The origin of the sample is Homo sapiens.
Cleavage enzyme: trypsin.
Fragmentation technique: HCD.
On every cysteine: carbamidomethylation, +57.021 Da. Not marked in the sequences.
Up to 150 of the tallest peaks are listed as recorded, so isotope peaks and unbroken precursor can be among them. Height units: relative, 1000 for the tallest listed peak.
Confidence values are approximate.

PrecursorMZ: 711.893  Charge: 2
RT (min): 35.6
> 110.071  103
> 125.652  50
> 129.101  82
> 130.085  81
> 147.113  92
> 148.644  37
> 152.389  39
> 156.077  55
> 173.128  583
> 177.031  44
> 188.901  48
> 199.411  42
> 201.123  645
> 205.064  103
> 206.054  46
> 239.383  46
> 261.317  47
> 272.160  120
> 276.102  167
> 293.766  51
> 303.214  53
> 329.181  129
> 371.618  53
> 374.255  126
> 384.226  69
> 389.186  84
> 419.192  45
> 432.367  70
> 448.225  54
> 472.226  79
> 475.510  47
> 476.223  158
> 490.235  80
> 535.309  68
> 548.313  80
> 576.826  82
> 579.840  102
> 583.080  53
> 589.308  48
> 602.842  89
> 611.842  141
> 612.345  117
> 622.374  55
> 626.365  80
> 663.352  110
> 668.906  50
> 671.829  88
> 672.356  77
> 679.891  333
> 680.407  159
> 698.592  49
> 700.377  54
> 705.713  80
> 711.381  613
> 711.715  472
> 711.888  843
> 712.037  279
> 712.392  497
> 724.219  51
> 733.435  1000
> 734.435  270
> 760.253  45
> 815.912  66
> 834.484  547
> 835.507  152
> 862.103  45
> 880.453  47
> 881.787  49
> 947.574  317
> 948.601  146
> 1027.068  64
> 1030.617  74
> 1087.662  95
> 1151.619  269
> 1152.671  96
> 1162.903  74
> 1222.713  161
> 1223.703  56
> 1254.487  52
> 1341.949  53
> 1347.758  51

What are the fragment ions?
y1	147.11
y2	303.21
y3	374.26
y6	733.44
y7	834.48
y8	947.57
y10	1151.62
y11^2+	611.84
b2	201.12
b3	272.16
b4	329.18
b5	476.22
b6	589.31
y1-H2O	129.10
y1-NH3	130.09
a2	173.13
a5	448.23
parent-CH4SO^2+	679.89
parent^2+	711.89
int GM[Oxidation]	205.06
int AGM[Oxidation]	276.10
int LAGM[Oxidation]	389.19
y11^2+ isotope	612.35
parent^2+ isotope	712.39
y6 isotope	734.44

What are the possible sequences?
SLAGM[Oxidation]LTPYVARK - secure, 99%

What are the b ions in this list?
b2, b3, b4, b5 and b6.

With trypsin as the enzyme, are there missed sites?
1 missed: after R12.

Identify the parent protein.
DnaJ homolog subfamily C member 13 (DNAJC13, O75165), residues 1608 to 1620.